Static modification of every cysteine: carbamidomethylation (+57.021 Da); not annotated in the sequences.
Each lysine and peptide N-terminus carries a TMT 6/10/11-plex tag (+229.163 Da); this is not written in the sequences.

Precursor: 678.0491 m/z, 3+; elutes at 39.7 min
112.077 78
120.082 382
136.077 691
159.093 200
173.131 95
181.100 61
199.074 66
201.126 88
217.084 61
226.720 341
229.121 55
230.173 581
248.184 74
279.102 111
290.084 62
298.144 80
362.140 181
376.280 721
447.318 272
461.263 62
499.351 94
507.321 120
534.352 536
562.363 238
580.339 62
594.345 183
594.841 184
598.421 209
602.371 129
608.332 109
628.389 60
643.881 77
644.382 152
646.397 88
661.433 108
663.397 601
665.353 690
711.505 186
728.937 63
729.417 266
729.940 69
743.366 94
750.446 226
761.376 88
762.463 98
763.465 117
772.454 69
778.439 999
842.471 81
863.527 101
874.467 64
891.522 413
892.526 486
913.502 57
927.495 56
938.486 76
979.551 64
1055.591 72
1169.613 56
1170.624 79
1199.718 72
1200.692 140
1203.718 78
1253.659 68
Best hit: SSGFGLIYDTVESAK
ID confidence: very high
Next best: none found
Chemical formula: C86[13C]8H148N18[15N]2O29 | Matched intensity: 59% | Backbone bonds with an ion: 11 of 14 | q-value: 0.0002 | Observed mass: 2031.125 Da | Residues the ladder does not order: S1-G3, Y8-D9
Explained peaks:
- 120.082: imm F
- 136.077: imm Y
- 173.131: internal TV-28
- 199.074: internal DT-18
- 201.126: internal TV
- 217.084: internal DT
- 229.121: internal VE
- 230.173: intact tag
- 279.102: internal YD
- 376.280: y1
- 447.318: y2
- 461.263: b3
- 534.352: y3
- 580.339: a4
- 608.332: b4
- 663.397: y4
- 665.353: b5
- 750.446: a6
- 762.463: y5
- 778.439: b6
- 863.527: a7
- 891.522: b7
- 1169.613: b9
- 1170.624: b9 iso1

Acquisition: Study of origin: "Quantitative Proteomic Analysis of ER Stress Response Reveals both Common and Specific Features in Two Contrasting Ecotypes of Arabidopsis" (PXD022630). The sample was taken from Arabidopsis thaliana. Recorded for this sample: material: whole seedlings. Proteins were subjected to digestion with trypsin. Acquired on Q Exactive with HCD.